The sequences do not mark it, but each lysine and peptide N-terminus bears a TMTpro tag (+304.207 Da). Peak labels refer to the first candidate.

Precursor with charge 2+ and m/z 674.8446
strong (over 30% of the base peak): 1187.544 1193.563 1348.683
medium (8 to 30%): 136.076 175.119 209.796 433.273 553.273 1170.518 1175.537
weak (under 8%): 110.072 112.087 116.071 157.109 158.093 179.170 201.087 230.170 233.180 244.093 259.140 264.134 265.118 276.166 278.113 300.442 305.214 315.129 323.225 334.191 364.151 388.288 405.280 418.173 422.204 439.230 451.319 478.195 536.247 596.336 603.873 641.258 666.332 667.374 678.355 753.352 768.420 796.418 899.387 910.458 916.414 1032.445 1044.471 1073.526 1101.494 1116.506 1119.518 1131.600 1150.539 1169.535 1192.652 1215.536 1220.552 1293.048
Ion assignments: y1 +R (175.119); y2 +T (276.166); y3 +Y (439.230); y4 +N (553.273); y6 +AE (753.352); y7 +Y (916.414); b1 +Q (433.273); b2 +Y (596.336); b3 +A (667.374); b4 +E (796.418); b5 +N (910.458); b6 +Y (1073.526); y1-H2O (157.109); y1-NH3 (158.093); y2-NH3 (259.140); y3-NH3 (422.204); y4-NH3 (536.247); y7-NH3 (899.387); a1 (405.280); a4 (768.420); precursor-NH3^2 (666.332); precursor (1348.683); internal AEN (315.129); internal YAE (364.151); internal YAEN (478.195); Imm-R-NH3 (112.087); Imm-Y (136.076); tag ion (305.214)
Suggested sequence: QYAENYTR 0.99
Modifications: only the fixed ones
Elemental formula: C53[13C]7H90N14[15N]2O19
Calculated mass: 1347.6744 Da
Precursor mass error: +0.2 ppm
Bond coverage: 7 of 7
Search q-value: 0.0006
Protein match: Leucine-rich repeat flightless-interacting protein 2 (LRRFIP2, Q9Y608)
Species: Homo sapiens

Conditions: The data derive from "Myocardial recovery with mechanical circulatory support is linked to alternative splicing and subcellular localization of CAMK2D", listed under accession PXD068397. The sample material stems from Homo sapiens. Proteolytic enzyme: trypsin. Which instrument? Q Exactive HF-X. Charge deconvolution was applied to those fragments whose charge was readable.